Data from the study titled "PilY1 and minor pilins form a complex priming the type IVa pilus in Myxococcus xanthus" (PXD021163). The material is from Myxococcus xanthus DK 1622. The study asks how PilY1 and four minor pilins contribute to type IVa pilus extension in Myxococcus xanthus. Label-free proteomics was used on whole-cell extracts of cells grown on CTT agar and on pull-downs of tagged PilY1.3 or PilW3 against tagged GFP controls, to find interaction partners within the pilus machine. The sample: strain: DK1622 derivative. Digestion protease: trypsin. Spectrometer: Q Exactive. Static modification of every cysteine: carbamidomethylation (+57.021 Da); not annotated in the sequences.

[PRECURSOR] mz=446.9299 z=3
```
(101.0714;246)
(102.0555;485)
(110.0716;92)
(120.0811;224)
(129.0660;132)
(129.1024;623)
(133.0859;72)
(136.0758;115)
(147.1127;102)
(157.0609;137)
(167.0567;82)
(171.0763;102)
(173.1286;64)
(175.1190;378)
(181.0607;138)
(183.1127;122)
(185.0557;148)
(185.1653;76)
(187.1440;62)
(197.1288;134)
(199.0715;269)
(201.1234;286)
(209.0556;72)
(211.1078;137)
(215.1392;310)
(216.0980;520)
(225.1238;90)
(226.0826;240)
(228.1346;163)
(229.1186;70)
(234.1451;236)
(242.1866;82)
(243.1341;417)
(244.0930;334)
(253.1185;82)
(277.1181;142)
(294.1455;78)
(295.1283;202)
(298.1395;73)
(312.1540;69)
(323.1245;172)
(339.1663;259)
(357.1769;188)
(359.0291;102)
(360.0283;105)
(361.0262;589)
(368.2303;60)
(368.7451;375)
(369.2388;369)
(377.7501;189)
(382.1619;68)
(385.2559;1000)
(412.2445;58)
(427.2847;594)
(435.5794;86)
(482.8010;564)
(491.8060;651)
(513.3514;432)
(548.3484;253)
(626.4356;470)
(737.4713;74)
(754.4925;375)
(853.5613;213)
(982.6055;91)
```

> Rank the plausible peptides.
NEIEVQLKPLR
Match confidence: very strong, 99%
Other contenders: nothing close

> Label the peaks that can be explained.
[(175.1190, "y1"), (385.2559, "y3"), (513.3514, "y4"), (626.4356, "y5"), (754.4925, "y6"), (377.7501, "y6 2+"), (853.5613, "y7"), (427.2847, "y7 2+"), (982.6055, "y8"), (491.8060, "y8 2+"), (548.3484, "y9 2+"), (244.0930, "b2"), (357.1769, "b3"), (368.2303, "y3-NH3"), (737.4713, "y6-NH3"), (369.2388, "y6-NH3 2+"), (482.8010, "y8-H2O 2+"), (226.0826, "b2-H2O"), (339.1663, "b3-H2O"), (216.0980, "a2"), (201.1234, "int(EV-CO)"), (211.1078, "int(EV-H2O)"), (215.1392, "int(EI-CO)"), (225.1238, "int(EI-H2O)"), (228.1346, "int(VQ)"), (229.1186, "int(EV)"), (242.1866, "int(LK)"), (243.1341, "int(EI)"), (101.0714, "imm(Q)"), (102.0555, "imm(E)")]

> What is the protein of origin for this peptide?
Vegetative protein (vegA, P07935), residues 13 to 23 (shared; other genes: 2).